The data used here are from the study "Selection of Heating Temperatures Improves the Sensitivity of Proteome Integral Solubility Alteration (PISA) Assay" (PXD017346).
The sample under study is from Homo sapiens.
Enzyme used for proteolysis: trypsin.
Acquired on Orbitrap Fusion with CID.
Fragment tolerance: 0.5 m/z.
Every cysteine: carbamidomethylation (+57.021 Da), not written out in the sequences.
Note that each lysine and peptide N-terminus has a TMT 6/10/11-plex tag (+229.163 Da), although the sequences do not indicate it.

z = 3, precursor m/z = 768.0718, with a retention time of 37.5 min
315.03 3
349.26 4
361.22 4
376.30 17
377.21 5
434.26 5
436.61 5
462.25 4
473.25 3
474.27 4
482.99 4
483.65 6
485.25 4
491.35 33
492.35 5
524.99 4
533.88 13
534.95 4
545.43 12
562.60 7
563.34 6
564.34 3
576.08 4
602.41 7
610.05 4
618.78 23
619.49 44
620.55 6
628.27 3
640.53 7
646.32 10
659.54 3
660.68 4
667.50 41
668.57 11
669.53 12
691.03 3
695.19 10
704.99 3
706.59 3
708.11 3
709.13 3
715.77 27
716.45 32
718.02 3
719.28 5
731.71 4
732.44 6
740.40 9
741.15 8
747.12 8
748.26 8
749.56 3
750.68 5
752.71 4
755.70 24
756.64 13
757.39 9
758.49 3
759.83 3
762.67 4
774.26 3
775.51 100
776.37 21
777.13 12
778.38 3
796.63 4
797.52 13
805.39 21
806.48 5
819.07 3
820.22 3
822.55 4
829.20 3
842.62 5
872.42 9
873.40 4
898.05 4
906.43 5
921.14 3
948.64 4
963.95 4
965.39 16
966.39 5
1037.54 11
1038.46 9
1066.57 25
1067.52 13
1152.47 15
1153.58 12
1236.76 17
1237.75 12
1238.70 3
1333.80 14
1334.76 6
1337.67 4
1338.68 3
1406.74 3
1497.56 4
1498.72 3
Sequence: MLATEPPPGITCWQDK [0.99]
Error: +1.4 ppm
Intensity explained: 55%
Bond coverage: 11 of 15
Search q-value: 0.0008
Organism: Homo sapiens
Specificity: one end was not made by the enzyme
Residues whose order the peaks leave open: L2-A3, P8-T11
Assignments: b5 = 775.51, y3 = 619.49, y9++ = 667.50, y2 = 491.35, y10++ = 715.77, y6 or b8 = 1066.57, y8++ or b10++ = 618.78, y4 = 805.39, b5 iso1 = 776.37, y1 = 376.30, b10 or y8 = 1236.76, y5 = 965.39, y9 = 1333.80, b8++ or y6++ = 533.88, b11++ = 669.53, b3 = 545.43, b4 = 646.32, b12-H2O++ = 740.40, b6 = 872.42, y3-NH3 = 602.41, y3 iso1 = 620.55, y9 iso1 = 1334.76, y5 iso1 = 966.39, y2 iso1 = 492.35, y4 iso1 = 806.48, y1 iso1 = 377.21, b6 iso1 = 873.40, b11 = 1337.67, b1 = 361.22, y12++ = 829.20, b11 iso1 = 1338.68